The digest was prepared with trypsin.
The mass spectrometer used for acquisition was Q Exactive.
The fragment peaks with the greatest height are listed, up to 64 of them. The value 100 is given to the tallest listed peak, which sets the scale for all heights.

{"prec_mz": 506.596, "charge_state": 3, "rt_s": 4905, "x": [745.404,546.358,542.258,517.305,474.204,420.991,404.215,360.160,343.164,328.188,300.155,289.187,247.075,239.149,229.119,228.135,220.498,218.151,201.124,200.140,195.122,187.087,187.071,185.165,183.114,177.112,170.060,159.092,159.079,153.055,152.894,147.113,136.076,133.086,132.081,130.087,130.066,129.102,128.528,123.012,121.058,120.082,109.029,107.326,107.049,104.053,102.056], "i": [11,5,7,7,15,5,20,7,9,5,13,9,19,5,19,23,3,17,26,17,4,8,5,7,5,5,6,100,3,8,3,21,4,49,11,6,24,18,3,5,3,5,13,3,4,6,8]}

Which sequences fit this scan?
#1 MDINIWEVIDAAK (firm)

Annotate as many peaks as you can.
mz,ion
147.11,y1
218.15,y2
289.19,y3
404.22,y4
745.40,y7
247.08,b2
360.16,b3
474.20,b4
129.10,y1-18
130.09,y1-17
200.14,y2-18
201.12,y2-17
187.07,DA internal
228.14,IN internal
229.12,DI internal
300.16,IDA internal
328.19,VID internal
343.16,DIN internal
102.06,immonium E
104.05,immonium M
159.09,immonium W